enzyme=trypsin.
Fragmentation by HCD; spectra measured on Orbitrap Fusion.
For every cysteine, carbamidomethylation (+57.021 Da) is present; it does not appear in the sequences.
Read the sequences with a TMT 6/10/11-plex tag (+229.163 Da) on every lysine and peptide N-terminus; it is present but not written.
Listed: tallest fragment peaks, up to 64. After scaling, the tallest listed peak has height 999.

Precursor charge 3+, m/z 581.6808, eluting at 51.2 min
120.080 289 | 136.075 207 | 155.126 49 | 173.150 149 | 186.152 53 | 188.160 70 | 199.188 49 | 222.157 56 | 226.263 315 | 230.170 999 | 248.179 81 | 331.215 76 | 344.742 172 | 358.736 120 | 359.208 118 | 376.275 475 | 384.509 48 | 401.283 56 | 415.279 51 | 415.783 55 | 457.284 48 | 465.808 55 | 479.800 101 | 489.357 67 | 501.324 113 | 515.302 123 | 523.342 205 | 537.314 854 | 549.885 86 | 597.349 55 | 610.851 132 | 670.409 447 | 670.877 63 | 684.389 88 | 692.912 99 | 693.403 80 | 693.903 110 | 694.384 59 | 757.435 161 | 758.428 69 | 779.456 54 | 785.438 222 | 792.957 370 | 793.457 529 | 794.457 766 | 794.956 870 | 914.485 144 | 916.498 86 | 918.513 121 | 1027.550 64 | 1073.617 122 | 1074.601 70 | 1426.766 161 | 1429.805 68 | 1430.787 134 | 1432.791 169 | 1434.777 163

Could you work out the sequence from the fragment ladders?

In neutral form, the 3+ precursor at m/z 581.6808 has a mass of 1742.021 Da.

For the y series, read from the C-terminus and start from water plus a proton (19.018):
y1 376.275: +357.257 = K(+229.16)
y2 523.342: +147.067 = F
y3 670.409: +147.067 = F
y4 785.438: +115.029 = D
y5 914.485: +129.047 = E
y6 1027.550: +113.065 = L/I
Remainder from the last y ion to MH+: 715.48 = a gap that could be E + K(+229.16), after taking off the terminal +229.16

b-ion ladder, read starting at the N-terminus, from a single proton (1.007):
b1 359.208: +358.201 = E with the terminal +229.16
b 1073.617: +714.409 = residues left unassigned
Difference between MH+ less water and the last b ion: 651.40 = residues left unassigned

From b 359.208, y 1027.550 and the neutral mass: 357.28 = K(+229.16)

For the matched peptide, EKLEDFFK, the calculated mass is 1742.022 Da. These steps cannot tell L from I.

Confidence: very strong
Labelled peaks:
- 120.080: imm. F
- 230.170: tag ion
- 331.215: a1
- 358.736: b2^2
- 359.208: b1
- 376.275: y1
- 415.279: b3^2
- 415.783: b3^2 M+1
- 479.800: b4^2
- 523.342: y2
- 537.314: b5^2
- 610.851: b6^2
- 670.409: y3
- 684.389: b7^2
- 692.912: y7^2
- 785.438: y4
- 914.485: y5
- 1027.550: y6
- 1073.617: b5